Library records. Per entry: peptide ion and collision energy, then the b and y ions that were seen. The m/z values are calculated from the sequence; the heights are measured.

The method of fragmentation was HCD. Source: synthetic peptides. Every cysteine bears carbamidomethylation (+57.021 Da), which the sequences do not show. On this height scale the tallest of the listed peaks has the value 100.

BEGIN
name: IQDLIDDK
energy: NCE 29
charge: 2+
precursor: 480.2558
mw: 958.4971
Peak m/z Abundance assignment
1 147.11 14 y1+
2 242.15 28 b2+
3 262.14 47 y2+
4 302.17 1 y5++
5 357.18 20 b3+
6 377.17 39 y3+
7 423.71 3 y7++
8 470.26 6 b4+
9 490.25 21 y4+
10 603.33 19 y5+
11 718.36 100 y6+
12 846.42 32 y7+
END

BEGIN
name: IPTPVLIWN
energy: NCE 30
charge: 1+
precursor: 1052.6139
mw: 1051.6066
Peak m/z Abundance assignment
1 211.14 6 b2+
2 312.19 18 b3+
3 319.14 14 y2+
4 508.31 78 b5+
5 621.40 100 b6+
6 734.48 45 b7+
7 741.43 18 y6+
8 920.56 7 b8+
9 939.53 5 y8+
END

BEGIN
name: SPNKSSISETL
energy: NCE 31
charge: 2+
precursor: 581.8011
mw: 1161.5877
Peak m/z Abundance assignment
1 132.10 35 y1+
2 185.09 17 b2+
3 233.15 100 y2+
4 427.23 14 b4+
5 449.22 4 y4+
6 465.73 9 b9++
7 514.26 14 b5+
8 516.25 14 b10++
9 538.29 4 y10++
10 601.29 10 b6+
11 714.38 41 b7+
12 801.41 25 b8+
13 930.45 54 b9+
14 978.51 8 y9+
15 1031.50 11 b10+
END

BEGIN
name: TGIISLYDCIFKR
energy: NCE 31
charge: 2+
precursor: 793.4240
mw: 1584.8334
Peak m/z Abundance assignment
1 159.08 6 b2+
2 175.12 14 y1+
3 272.16 68 b3+
4 303.21 4 y2+
5 385.24 8 b4+
6 450.28 8 y3+
7 472.28 8 b5+
8 501.25 5 y7++
9 557.79 6 y8++
10 563.37 3 y4+
11 585.36 2 b6+
12 601.31 21 y9++
13 657.85 32 y10++
14 706.37 1 b12++
15 714.39 6 y11++
16 723.40 23 y5+
17 742.90 4 y12++
18 748.42 2 b7+
19 838.42 27 y6+
20 863.45 2 b8+
21 1001.49 69 y7+
22 1114.57 32 y8+
23 1201.60 100 y9+
24 1314.69 29 y10+
END

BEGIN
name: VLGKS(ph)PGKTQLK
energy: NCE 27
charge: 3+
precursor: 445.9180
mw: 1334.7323
Peak m/z Abundance assignment
1 147.11 6 y1+
2 213.16 14 b2+
3 260.20 4 y2+
4 386.24 17 y7++
5 388.26 2 y3+
6 469.74 3 y8++
7 489.30 6 y4+
8 533.79 5 y9++
9 562.30 100 y10++
10 617.40 3 y5+
11 618.84 61 y11++
12 674.42 2 y6+
13 771.47 24 y7+
14 938.47 4 y8+
END

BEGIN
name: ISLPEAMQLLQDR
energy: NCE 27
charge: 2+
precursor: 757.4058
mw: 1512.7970
Peak m/z Abundance assignment
1 175.12 3 y1+
2 201.12 6 b2+
3 290.15 2 y2+
4 418.20 6 y3+
5 531.29 7 y4+
6 600.81 100 y10++
7 644.37 6 y5+
8 657.35 19 y11++
9 772.43 8 y6+
10 903.47 9 y7+
11 974.51 10 y8+
12 1103.55 5 y9+
13 1200.60 37 y10+
14 1313.69 1 y11+
15 1400.72 1 y12+
END

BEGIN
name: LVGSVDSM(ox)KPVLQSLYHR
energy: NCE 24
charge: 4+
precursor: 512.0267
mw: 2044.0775
Peak m/z Abundance assignment
1 175.12 3 y1+
2 213.16 20 b2+
3 238.12 1 y3++
4 312.18 1 y2+
5 338.18 3 y5++
6 458.75 2 y7++
7 475.24 8 y3+
8 492.27 2 y12+++
9 530.61 2 y13+++
10 556.81 1 y9++
11 563.63 10 y14+++
12 571.31 2 b6+
13 588.33 5 y4+
14 592.64 6 y15+++
15 611.65 100 y16+++
16 620.86 2 y10++
17 644.67 22 y17+++
18 675.36 8 y5+
19 694.38 1 y11++
20 729.39 1 b14++
21 737.90 10 y12++
22 795.41 24 y13++
23 803.42 4 y6+
24 844.94 4 y14++
25 1030.52 2 b10+
END

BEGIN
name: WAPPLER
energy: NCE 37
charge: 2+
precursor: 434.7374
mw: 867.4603
Peak m/z Abundance assignment
1 175.12 44 y1+
2 257.65 28 y4++
3 258.12 6 b2+
4 304.16 6 y2+
5 306.18 26 y5++
6 417.25 14 y3+
7 514.30 100 y4+
8 611.35 70 y5+
9 682.39 16 y6+
END